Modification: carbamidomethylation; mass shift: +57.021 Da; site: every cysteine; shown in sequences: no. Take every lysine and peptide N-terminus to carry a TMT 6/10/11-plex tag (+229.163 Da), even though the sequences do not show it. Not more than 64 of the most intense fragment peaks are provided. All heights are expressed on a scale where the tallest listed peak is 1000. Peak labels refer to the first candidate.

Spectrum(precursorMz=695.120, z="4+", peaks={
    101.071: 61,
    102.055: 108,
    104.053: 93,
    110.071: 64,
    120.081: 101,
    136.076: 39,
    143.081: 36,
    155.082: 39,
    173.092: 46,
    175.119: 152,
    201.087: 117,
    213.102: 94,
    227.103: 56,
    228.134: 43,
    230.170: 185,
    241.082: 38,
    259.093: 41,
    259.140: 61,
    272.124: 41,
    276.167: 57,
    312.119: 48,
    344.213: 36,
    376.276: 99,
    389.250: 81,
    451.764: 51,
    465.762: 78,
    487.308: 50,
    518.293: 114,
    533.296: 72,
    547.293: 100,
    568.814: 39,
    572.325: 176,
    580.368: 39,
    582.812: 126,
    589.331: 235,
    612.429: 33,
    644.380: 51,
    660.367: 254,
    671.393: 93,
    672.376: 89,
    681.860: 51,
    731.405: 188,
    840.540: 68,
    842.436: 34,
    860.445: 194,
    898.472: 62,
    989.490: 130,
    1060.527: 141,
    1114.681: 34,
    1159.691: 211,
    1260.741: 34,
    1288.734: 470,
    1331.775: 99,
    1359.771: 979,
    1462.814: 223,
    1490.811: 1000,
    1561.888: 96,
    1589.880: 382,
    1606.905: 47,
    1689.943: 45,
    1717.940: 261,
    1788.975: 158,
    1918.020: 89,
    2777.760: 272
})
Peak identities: {"imm(Q)": 101.07, "imm(E)": 102.06, "imm(M)": 104.05, "AA internal": 143.08, "EA-CO internal": 173.09, "y1": 175.12, "EA internal": 201.09, "VQ internal": 228.13, "tag ion": 230.17, "EE-H2O internal": 241.08, "EE internal": 259.09, "y2-NH3": 259.14, "EAA internal": 272.12, "y2": 276.17, "b1": 344.21, "y3": 389.25, "KE internal": 487.31, "y4": 518.29, "b3": 572.33, "y5": 589.33, "y6": 660.37, "b4": 671.39, "y7": 731.41, "y8-H2O": 842.44, "y8": 860.45, "y9": 989.49, "y10": 1060.53, "b6": 1159.69, "a7": 1260.74, "b7": 1288.73, "a8": 1331.78, "b8": 1359.77, "a9": 1462.81, "b9": 1490.81, "a10": 1561.89, "b10": 1589.88, "a11": 1689.94, "b11": 1717.94, "b12": 1788.98, "b13": 1918.02}
Ranked matches:
1. NLDVMKEAMVQAEEAAAEITR [99%]
Mods: only the fixed ones
Formula: C112[13C]8H203N29[15N]2O39S2
Calculated monoisotopic mass: 2776.4505 Da
Cleavages seen: 18 of 20
From protein: Nucleolar protein 56 (NOP56, O00567)
Organism: Homo sapiens
Measured neutral mass: 2776.451 Da
Order not shown by the fragments: L2-D3, M5-K6

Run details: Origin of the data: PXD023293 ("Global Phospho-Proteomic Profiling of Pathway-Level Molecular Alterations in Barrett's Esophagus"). The material is from Homo sapiens. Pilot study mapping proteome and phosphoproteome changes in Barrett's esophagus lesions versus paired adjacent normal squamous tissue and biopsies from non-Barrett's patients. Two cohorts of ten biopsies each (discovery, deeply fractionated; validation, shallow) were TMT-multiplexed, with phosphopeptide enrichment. The sample: material: esophageal biopsy; multiplexed: Barrett's esophagus, paired adjacent normal and non-Barrett's control biopsies. Proteins were subjected to digestion with trypsin. The instrument was Q Exactive HF-X. These are deconvoluted peaks, so an ion of higher charge, the precursor included, can appear at its 1+ m/z.